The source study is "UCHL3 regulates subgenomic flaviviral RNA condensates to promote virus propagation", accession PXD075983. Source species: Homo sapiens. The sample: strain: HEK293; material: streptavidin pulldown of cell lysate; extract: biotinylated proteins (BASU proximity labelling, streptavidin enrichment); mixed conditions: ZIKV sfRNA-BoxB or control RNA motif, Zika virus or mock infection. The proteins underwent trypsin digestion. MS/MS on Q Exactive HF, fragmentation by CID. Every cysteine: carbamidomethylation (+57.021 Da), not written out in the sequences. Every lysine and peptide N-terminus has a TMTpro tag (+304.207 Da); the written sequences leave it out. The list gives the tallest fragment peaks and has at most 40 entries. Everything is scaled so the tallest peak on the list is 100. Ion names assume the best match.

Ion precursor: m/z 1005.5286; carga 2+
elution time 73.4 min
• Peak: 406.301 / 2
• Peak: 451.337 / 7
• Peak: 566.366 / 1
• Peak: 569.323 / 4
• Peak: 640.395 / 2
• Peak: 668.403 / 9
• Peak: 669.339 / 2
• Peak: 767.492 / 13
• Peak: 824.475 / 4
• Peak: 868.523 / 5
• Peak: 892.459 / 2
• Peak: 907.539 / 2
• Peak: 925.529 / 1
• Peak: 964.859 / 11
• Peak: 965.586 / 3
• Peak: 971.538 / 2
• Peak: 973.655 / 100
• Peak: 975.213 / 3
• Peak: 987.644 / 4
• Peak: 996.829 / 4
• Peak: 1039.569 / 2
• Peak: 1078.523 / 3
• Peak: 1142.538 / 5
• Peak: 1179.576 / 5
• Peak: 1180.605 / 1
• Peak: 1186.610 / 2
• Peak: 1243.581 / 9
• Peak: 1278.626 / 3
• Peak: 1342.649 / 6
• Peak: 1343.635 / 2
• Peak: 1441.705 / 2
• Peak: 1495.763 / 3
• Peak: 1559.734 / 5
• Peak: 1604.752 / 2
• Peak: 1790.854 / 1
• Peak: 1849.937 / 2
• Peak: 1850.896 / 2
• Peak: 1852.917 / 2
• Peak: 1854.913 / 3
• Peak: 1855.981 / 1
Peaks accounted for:
m/z 451.337: y1 +K
m/z 566.366: y2 +D
m/z 824.475: y5 +GSN
m/z 1142.538: y8 +GNM(+15.99)
m/z 1243.581: y9 +T
m/z 1342.649: y10 +V
m/z 1441.705: y11 +V
m/z 1604.752: y12 +Y
m/z 569.323: b2 +TY
m/z 668.403: b3 +V
m/z 767.492: b4 +V
m/z 868.523: b5 +T
m/z 925.529: b6 +G
m/z 1039.569: b7 +N
m/z 1186.610: b8 +M(+15.99)
m/z 1559.734: b12
m/z 1179.576: y9-CH4SO
m/z 907.539: b6-H2O
m/z 640.395: a3
m/z 1343.635: y10 isotope
Peptide candidates:
#1 TYVVTGNM(+15.99)GSNDK | 99%
Modifications: oxidation on M8; Chemical formula: C73[13C]14H142N18[15N]4O29S; Theoretical neutral mass: 2009.0385 Da; Precursor mass error: +2.1 ppm; Intensity explained: 37%; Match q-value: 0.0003; Protein match: Desmoglein-1 (DSG1, Q02413); Organism: Homo sapiens; Order not fixed by the main ion series: G9-N11